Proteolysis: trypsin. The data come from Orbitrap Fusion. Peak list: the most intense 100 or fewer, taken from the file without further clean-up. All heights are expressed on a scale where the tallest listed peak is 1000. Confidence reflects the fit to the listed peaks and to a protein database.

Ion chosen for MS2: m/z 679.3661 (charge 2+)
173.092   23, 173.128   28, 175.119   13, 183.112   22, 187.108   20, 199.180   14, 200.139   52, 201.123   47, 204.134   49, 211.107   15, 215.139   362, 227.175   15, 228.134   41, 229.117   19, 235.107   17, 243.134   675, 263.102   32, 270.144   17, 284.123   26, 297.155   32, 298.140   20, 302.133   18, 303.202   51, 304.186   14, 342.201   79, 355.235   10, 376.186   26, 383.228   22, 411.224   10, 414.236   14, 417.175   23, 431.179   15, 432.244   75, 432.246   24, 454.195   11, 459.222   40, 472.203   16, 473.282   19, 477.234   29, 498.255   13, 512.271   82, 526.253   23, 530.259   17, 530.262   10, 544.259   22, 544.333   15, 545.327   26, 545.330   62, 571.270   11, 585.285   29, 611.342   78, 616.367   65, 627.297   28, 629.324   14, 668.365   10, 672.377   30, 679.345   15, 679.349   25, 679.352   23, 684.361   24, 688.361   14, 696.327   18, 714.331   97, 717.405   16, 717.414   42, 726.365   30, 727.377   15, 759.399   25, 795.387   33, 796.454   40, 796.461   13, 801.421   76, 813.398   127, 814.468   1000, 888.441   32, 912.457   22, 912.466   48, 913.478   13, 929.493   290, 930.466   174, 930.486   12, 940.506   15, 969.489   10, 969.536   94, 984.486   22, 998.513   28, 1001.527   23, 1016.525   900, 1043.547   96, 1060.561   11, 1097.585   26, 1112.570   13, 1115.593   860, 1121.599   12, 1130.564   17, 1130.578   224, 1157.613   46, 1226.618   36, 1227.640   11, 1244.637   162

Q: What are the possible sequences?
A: IEVSDPTALEVGK (confidence 99%)

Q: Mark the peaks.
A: 173.092 (internal-TA) | 187.108 (y2-NH3) | 201.123 (internal-EV-CO) | 204.134 (y2) | 211.107 (internal-EV-H2O) | 215.139 (a2) | 229.117 (internal-EV) | 243.134 (b2) | 270.144 (internal-PTA) | 284.123 (internal-VSD-H2O) | 302.133 (internal-VSD) | 303.202 (y3) | 342.201 (b3) | 383.228 (internal-PTAL) | 411.224 (b4-H2O) | 414.236 (y4-H2O) | 431.179 (internal-EVSD) | 432.246 (y4) | 512.271 (internal-PTALE) | 526.253 (b5-H2O) | 544.259 (b5) | 545.330 (y5) | 611.342 (internal-PTALEV) | 616.367 (y6) | 717.414 (y7) | 795.387 (b8-H2O) | 796.454 (y8-H2O) | 813.398 (b8) | 814.468 (y8) | 912.466 (y9-NH3) | 929.493 (y9) | 998.513 (y10-H2O) | 1016.525 (y10) | 1097.585 (y11-H2O) | 1115.593 (y11) | 1226.618 (y12-H2O) | 1244.637 (y12)